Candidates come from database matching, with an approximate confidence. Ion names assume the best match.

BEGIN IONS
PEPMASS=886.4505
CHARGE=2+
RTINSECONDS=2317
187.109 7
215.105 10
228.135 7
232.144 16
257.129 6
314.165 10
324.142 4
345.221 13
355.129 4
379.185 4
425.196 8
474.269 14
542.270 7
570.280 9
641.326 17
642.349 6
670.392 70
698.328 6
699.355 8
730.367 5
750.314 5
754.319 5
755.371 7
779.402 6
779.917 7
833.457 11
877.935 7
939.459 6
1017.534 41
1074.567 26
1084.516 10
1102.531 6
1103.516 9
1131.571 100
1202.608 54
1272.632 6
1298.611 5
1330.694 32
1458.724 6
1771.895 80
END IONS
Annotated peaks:
232.144 → y2 +GR
345.221 → y3 +L
474.269 → y4 +E
670.392 → y6 +PV
833.457 → y7 +Y
1017.534 → y9 +PS
1074.567 → y10 +G
1131.571 → y11 +G
1202.608 → y12 +A
1330.694 → y13 +Q
1458.724 → y14 +Q
779.402 → y15^2+ +V
215.105 → b2 +DV
570.280 → b5 +VQQ
641.326 → b6 +A
755.371 → b8 +GG
939.459 → b10 +PS
1102.531 → b11 +Y
425.196 → b4-17
1084.516 → b11-18
187.109 → a2
877.935 → p-17^2+
1771.895 → p
228.135 → internal-VQ
Proposed peptide: DVVQQAGGPSYPVELGR
Est. probability: 99%
Competing matches: none found
PTMs: none
Elemental formula: C77H122N22O26
Bond coverage: 12 of 16
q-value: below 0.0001

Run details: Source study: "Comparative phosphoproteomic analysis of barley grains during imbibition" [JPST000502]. Sample conditions: organism: Hordeum vulgare; strain: Golden Promise; material: embryo; extract: phosphopeptide enrichment (HAMMOC, titania). Enzyme used for proteolysis: trypsin. Spectrometer: TripleTOF 5600.